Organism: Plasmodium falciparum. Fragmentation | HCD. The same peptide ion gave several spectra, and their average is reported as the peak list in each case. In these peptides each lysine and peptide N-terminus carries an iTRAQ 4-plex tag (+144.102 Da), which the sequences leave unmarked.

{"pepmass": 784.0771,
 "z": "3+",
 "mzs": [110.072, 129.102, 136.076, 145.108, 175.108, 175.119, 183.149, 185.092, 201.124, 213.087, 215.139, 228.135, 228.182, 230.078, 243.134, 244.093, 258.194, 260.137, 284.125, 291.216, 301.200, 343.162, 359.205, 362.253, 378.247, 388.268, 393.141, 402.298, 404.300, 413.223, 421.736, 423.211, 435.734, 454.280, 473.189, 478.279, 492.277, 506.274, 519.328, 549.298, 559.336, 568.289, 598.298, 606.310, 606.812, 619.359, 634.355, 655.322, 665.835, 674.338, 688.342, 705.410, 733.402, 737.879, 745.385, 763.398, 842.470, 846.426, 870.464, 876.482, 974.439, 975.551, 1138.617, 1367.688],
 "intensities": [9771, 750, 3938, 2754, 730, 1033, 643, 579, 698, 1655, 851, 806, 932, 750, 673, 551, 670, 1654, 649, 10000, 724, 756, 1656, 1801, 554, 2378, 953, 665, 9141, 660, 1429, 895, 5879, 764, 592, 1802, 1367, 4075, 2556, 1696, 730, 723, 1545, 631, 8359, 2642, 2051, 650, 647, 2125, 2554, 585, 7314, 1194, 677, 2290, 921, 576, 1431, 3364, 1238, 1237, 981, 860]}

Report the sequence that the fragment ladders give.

Given a precursor m/z of 784.0771 and a charge of 3+, the neutral mass equals 2349.209 Da.

y series, read from the C-terminus, beginning at water plus a proton (19.018):
y1 291.216: +272.198 = K(+144.10)
y2 404.300: +113.084 = L/I
y3 519.328: +115.028 = D
y4 634.355: +115.027 = D
y5 763.398: +129.043 = E
y6 876.482: +113.084 = L/I
y7 975.551: +99.069 = V
y8 1138.617: +163.066 = Y
y10 1367.688: +229.071 = tentatively D + N, order unknown
Last y ion to MH+: 982.53 = an open gap

b series, read from the N-terminus, starting from a proton (1.007):
b1 260.137: +259.130 = D with the terminal +144.10
b2 359.205: +99.068 = V
b3 506.274: +147.069 = F
b4 619.359: +113.085 = L/I
b5 733.402: +114.043 = N
b6 870.464: +137.062 = H

Between the cleavages of b 870.464 and y 1367.688, by the precursor mass: 113.07 = L/I

From these steps alone: DVFLNHL[gap 229.071]YVLEDDLK. L stands for leucine or isoleucine, which have the same mass.

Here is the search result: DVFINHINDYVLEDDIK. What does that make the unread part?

ND weighs 229.070, for the gap of 229.071.
Total: 2349.210 Da calculated, 2349.209 Da from the precursor.

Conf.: almost certain
Interpreted peaks:
y1: 291.216
imm H: 110.072
y2: 404.300
b9++: 606.812
b5: 733.402
b6++: 435.734
b3: 506.274
imm Y: 136.076
y6: 876.482
tag ion: 145.108
b4: 619.359
y3: 519.328
b10++: 688.342
y5: 763.398
y4: 634.355
a3: 478.279
b8++: 549.298
b2: 359.205
b1: 260.137
b9-NH3++: 598.298
b6: 870.464
b7++: 492.277
y7: 975.551
b11++: 737.879
y8: 1138.617
int NDY: 393.141
a6: 842.470
y10: 1367.688
int LE-CO: 215.139
int IN: 228.135
int IND: 343.162
int ND: 230.078
y5-H2O: 745.385
int LE: 243.134
int LEDD: 473.189
a5: 705.410